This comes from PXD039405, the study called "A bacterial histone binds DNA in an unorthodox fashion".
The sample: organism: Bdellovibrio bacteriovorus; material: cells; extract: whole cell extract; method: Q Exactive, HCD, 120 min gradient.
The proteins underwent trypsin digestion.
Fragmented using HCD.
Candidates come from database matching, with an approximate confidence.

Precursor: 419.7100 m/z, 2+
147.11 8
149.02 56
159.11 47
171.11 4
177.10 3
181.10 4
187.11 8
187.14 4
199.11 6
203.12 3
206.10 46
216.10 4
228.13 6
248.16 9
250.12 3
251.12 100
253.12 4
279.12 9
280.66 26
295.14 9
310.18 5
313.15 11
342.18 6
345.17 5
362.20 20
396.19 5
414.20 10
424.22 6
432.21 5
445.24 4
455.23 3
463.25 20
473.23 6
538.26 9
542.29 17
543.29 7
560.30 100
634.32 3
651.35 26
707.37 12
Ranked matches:
1. MFPTNTK: 99%
Formula: C37H59N9O11S; Calculated mass: 837.4055 Da; Share of listed intensity explained: 59%; Backbone bonds with an ion: 6 of 6; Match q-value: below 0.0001; Precursor neutral mass: 837.405 Da; Order not fixed by the main ion series: none
Assignments:
mz,ion
560.30,y5
251.12,a2
280.66,y5++
463.25,y4
362.20,y3
542.29,y5-H2O
707.37,y6
313.15,internal-PTN
414.20,internal-PTNT
295.14,internal-PTN-H2O
248.16,y2
279.12,b2
147.11,y1
199.11,internal-PT
345.17,y3-NH3
445.24,y4-H2O
216.10,internal-TN
171.11,internal-PT-CO
181.10,internal-PT-H2O